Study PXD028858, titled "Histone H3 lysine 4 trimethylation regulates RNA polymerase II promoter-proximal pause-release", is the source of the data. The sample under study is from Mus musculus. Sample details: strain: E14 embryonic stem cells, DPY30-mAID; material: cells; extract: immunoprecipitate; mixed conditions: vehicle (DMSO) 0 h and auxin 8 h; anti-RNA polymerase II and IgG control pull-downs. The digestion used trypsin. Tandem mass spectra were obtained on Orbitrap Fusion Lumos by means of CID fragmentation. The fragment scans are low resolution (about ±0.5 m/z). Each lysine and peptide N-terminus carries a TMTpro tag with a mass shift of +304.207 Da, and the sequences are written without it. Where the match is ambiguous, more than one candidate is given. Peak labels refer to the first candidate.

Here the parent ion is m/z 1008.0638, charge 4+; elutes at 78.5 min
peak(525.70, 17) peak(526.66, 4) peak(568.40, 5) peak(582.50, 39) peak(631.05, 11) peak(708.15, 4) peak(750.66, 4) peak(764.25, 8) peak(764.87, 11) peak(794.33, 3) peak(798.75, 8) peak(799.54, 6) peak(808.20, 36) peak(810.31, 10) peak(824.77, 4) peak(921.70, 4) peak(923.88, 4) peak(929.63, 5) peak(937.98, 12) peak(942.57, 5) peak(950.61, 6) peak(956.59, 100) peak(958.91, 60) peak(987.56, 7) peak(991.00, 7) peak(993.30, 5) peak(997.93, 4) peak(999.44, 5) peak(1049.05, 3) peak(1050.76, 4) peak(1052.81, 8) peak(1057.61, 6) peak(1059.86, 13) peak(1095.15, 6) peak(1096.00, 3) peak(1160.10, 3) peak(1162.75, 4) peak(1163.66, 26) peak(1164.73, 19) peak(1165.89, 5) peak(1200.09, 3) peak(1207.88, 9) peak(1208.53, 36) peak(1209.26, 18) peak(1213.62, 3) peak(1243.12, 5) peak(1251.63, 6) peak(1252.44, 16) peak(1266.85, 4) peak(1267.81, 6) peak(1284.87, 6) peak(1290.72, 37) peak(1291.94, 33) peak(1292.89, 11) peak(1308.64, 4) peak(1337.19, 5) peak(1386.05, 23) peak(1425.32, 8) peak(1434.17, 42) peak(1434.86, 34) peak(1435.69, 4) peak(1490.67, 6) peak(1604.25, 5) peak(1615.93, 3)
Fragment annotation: {"y8": 1052.81, "y11 +RPE": 1434.86, "y13++ +PS": 810.31, "y16++ +PVT": 958.91, "y18++ +TT": 1059.86, "y19++ +A": 1095.15, "y21++ +PE": 1208.53, "y22++ +S": 1251.63, "y26++": 1434.17, "b2 +SK": 824.77, "b3 +P": 921.70, "b4 +E": 1050.76, "b4++": 525.70, "b5++ +L": 582.50, "b6++ +P": 631.05, "b8++ +PG": 708.15, "b9++ +L": 764.87, "b10++ +S": 808.20, "b15++": 1057.61, "b13++ or y26+++": 956.59, "b5 or y9-H2O": 1163.66, "y11 13C": 1435.69}
Match: SKPELPPGLSPEATTPVTPSRPEGGETGLSK
Posterior probability: 99%
PTMs: only the fixed ones
Molecular formula: C159[13C]21H297N39[15N]6O57
Monoisotopic mass: 4028.2252 Da
Mass error: +0.2 ppm
Explained intensity: 59%
Bonds covered: 14 of 30